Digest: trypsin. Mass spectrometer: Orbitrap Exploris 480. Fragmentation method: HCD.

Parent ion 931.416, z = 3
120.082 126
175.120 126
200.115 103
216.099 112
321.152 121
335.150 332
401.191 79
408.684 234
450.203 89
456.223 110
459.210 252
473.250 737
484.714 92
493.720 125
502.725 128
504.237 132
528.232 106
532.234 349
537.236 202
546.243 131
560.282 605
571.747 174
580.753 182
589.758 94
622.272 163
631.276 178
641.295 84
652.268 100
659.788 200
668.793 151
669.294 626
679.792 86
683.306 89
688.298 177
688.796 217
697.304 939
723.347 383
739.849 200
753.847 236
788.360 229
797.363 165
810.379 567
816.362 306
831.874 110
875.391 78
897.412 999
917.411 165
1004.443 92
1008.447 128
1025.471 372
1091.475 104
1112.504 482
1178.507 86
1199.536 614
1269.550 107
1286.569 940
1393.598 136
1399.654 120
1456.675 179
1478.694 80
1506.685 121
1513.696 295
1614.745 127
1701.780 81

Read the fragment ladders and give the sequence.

The neutral mass calculated from the precursor m/z 931.416 and charge 3+ is 2791.226 Da.

y ladder, starting at 19.018 for water plus a proton, read from the C-terminus:
y1 175.120: +156.102 = R
y(n) 473.250: +298.130 = unidentified residues
y(n) 560.282: +87.032 = S
y(n) 723.347: +163.065 = Y
y(n) 810.379: +87.032 = S
y(n) 897.412: +87.033 = S
y(n) 1025.471: +128.059 = Q
y(n) 1112.504: +87.033 = S
y(n) 1199.536: +87.032 = S
y(n) 1286.569: +87.033 = S
y(n) 1399.654: +113.085 = L/I
y(n) 1456.675: +57.021 = G
y(n) 1513.696: +57.021 = G
y(n) 1614.745: +101.049 = T
y(n) 1701.780: +87.035 = S
Step from the final y ion to the whole peptide (MH+): 1090.45 = unidentified residues

Stepping through the b ions from the N-terminus, beginning from a proton (1.007):
b(n) 200.115: +199.108 = a gap that fits A + Q (order open)
b(n) 401.191: +201.076 = a gap that fits N + S (order open)
b(n) 532.234: +131.043 = M
b(n) 669.294: +137.060 = H
b(n) 816.362: +147.068 = F
b(n) 917.411: +101.049 = T
b(n) 1004.443: +87.032 = S
b(n) 1091.475: +87.032 = S
b(n) 1178.507: +87.032 = S
b(n) 1393.598: +215.091 = a gap that fits N + T, or Q + S (order open)
b(n) 1506.685: +113.087 = L/I

Together the steps give [199.108][201.076]MHFTSSSTGGLSSSQSSYS[298.130]R, with each open stretch written as its mass. I and L are not distinguished.

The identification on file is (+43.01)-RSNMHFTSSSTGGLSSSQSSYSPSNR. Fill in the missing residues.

Gap 199.108 -> (+43.01)-R (199.107)
Gap 201.076 -> SN (201.075)
Gap 298.130 -> PSN (298.128)
Whole peptide: calculated 2791.222 Da, measured 2791.226.

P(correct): 90%
Peak assignments: imm F (120.082), y(1)+ (175.120), b(1)+ (200.115), int. SQ (216.099), b(5)++ (335.150), b(3)+ (401.191), b(6)++ (408.684), b(7)-H2O++ (450.203), y(4)-NH3+ (456.223), b(7)++ (459.210), y(4)+ (473.250), b(8)-H2O++ (493.720), b(8)++ (502.725), y(9)-H2O++ (504.237), b(4)+ (532.234), b(9)-H2O++ (537.236), b(9)++ (546.243), y(5)+ (560.282), b(10)-H2O++ (580.753), b(10)++ (589.758), b(11)-H2O++ (631.276), a(5)+ (641.295), b(5)-NH3+ (652.268), b(12)-H2O++ (659.788), b(12)++ (668.793), b(5)+ (669.294), b(13)-H2O++ (688.298), b(13)-NH3++ (688.796), b(13)++ (697.304), y(6)+ (723.347), b(14)++ (753.847), b(15)-H2O++ (788.360), b(15)++ (797.363), y(7)+ (810.379), b(6)+ (816.362), b(16)-H2O++ (831.874), b(17)-H2O++ (875.391), y(8)+ (897.412), b(7)+ (917.411), b(8)+ (1004.443), y(9)-NH3+ (1008.447), y(9)+ (1025.471), b(9)+ (1091.475), y(10)+ (1112.504), b(10)+ (1178.507), y(11)+ (1199.536), y(12)-NH3+ (1269.550), y(12)+ (1286.569), b(13)+ (1393.598), y(13)+ (1399.654), y(14)+ (1456.675), a(14)+ (1478.694), b(14)+ (1506.685), y(15)+ (1513.696), y(16)+ (1614.745), y(17)+ (1701.780)